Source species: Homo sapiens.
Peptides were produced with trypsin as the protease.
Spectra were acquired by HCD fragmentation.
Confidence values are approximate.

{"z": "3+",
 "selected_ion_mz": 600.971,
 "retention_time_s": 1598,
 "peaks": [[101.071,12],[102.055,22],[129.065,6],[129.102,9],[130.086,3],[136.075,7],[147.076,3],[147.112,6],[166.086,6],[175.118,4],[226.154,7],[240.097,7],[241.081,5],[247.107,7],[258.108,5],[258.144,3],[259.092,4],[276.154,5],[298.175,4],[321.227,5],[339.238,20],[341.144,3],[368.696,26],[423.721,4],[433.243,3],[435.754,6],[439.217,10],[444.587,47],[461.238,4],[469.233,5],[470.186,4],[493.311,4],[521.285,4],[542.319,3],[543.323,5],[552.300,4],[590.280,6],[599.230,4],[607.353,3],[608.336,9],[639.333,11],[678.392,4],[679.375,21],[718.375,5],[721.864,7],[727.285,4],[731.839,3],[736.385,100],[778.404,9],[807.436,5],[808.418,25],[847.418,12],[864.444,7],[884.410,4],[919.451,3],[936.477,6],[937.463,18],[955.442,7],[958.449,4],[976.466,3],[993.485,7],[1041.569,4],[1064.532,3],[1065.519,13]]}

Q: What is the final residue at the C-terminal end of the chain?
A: Lysine, symbol K.

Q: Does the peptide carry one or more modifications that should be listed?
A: Yes. To be listed: deamidation on N6.

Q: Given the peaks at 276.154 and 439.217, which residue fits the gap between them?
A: The gap amounts to 163.063; the matching residue is tyrosine (Y) at residue mass 163.063.

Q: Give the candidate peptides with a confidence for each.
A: KPLPGN[+0.9840]AEEQPSLYEK - almost certain

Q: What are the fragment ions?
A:
147.112,y(1)
276.154,y(2)
439.217,y(3)
552.300,y(4)
639.333,y(5)
736.385,y(6)
368.696,y(6)^2+
864.444,y(7)
993.485,y(8)
731.839,y(13)^2+
226.154,b(2)
339.238,b(3)
493.311,b(5)
608.336,b(6)
679.375,b(7)
808.418,b(8)
937.463,b(9)
469.233,b(9)^2+
1065.519,b(10)
129.102,y(1)-H2O
130.086,y(1)-NH3
258.144,y(2)-H2O
718.375,y(6)-H2O
847.418,y(7)-NH3
423.721,y(7)-H2O^2+
976.466,y(8)-NH3
321.227,b(3)-H2O
919.451,b(9)-H2O
240.097,internal-EQ-H2O
241.081,internal-EE-H2O
258.108,internal-EQ
259.092,internal-EE
298.175,internal-PSL
341.144,internal-PGN[+0.9840]A
461.238,internal-PSLY
470.186,internal-PGN[+0.9840]AE
590.280,internal-PSLYE
599.230,internal-PGN[+0.9840]AEE
101.071,immonium Q
102.055,immonium E
136.075,immonium Y